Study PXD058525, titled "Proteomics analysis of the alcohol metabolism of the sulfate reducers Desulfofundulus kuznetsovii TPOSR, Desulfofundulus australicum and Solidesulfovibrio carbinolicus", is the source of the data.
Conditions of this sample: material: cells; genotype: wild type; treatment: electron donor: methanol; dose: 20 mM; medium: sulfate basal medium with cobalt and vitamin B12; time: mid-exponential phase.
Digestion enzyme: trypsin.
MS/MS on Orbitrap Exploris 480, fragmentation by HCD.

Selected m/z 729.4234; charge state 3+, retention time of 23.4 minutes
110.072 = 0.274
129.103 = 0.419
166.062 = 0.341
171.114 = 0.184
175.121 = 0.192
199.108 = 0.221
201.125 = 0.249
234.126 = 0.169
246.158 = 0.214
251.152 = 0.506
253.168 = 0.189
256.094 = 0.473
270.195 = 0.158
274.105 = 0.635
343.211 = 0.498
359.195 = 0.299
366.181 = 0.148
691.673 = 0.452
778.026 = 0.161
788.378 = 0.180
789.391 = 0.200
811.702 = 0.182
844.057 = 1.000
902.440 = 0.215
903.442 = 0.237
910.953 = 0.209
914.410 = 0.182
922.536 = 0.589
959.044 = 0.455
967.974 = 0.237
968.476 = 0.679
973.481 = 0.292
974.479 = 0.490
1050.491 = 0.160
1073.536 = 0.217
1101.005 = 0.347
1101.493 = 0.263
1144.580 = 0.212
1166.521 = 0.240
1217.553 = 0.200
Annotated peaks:
m/z 175.121: y1
m/z 343.211: y3
m/z 959.044: y18 2+
m/z 270.195: b2
m/z 922.536: b17 2+
m/z 253.168: b2-NH3
Interpretation: LRPQVTVLPAGETIRPDAPR
Estimated confidence: about even
Observed mass: 2185.248 Da